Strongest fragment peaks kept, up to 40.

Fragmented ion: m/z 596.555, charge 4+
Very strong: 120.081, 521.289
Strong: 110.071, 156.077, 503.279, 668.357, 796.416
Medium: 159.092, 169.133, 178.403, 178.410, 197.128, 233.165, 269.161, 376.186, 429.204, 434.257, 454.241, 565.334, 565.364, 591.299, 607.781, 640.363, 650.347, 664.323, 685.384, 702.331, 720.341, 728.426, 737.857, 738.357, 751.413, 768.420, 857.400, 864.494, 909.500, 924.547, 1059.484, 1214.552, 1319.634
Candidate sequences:
#1 (+304.21)-ESFQIFLDELHEHGQLH	99%
Modifications: a TMTpro tag on the N-terminus
Monoisotopic mass: 2382.1929 Da
Share of listed intensity explained: 77%
Bond coverage: 13 of 16
Protein's organism: Homo sapiens
Measured neutral mass: 2382.191 Da
Specificity: one end was not made by the enzyme
Labelled peaks: 110.071 -> imm H | 120.081 -> imm F | 156.077 -> y1+ | 269.161 -> y2+ | 376.186 -> int(FLD) | 429.204 -> y7++ | 434.257 -> b1+ | 454.241 -> y4+ | 503.279 -> b2-H2O+ | 521.289 -> b2+ | 591.299 -> y5+ | 607.781 -> y10++ | 640.363 -> a3+ | 650.347 -> b3-H2O+ | 664.323 -> y11++ | 668.357 -> b3+ | 702.331 -> y6-H2O+ | 720.341 -> y6+ | 737.857 -> y12++ | 738.357 -> y12++ isotope | 768.420 -> a4+ | 796.416 -> b4+ | 857.400 -> y7+ | 909.500 -> b5+ | 1214.552 -> y10+

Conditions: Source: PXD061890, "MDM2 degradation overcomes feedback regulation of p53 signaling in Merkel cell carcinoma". Source organism: Homo sapiens. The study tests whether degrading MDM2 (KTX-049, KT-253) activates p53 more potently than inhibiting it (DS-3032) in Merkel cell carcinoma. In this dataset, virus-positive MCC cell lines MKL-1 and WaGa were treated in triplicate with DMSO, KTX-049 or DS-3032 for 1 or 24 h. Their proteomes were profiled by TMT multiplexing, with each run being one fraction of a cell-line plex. Cells lysed in 8 M urea/EPPS, reduced (TCEP), alkylated (iodoacetamide), methanol-chloroform precipitated, trypsin digested, TMT labelled and fractionated; analysed on Orbitrap Fusion Lumos. Proteolysis: trypsin. Acquisition details: instrument Orbitrap Fusion Lumos, fragmentation HCD.